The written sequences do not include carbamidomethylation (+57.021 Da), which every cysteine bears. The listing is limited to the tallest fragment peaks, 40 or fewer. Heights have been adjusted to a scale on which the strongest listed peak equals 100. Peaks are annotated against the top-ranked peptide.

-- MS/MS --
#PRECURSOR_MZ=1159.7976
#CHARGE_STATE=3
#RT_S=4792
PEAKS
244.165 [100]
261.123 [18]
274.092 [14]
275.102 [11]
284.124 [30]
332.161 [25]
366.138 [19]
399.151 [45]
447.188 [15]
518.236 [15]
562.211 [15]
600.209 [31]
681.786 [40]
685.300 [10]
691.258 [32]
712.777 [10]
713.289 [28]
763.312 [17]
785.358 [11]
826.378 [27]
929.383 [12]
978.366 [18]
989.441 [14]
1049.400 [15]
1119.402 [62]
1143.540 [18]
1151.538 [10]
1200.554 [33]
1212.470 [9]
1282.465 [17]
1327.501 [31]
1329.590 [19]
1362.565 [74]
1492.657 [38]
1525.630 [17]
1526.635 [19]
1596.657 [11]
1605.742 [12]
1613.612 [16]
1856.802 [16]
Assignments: 244.165: y2 +PK; 785.358: y7; 1362.565: y12; 681.786: y12 2+; 1525.630: y13 +Y; 763.312: y13 2+; 1596.657: y14 +A; 447.188: b4; 562.211: b5 +D; 1327.501: b12; 284.124: int(PAD); 332.161: int(YPA); 399.151: int(PADD); 691.258: int(PADDYE); 1526.635: y13 isotope
Sequence: (fo)-SYPADDYESEAAYDP(ox)YAYPSDYDMHTGDPK, probability 0.40; or other, probability 0.60

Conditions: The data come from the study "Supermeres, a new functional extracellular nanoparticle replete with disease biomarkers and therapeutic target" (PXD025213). The analysed material came from Homo sapiens. The digest was prepared with trypsin. Instrument: Q Exactive Plus (fragmentation by HCD).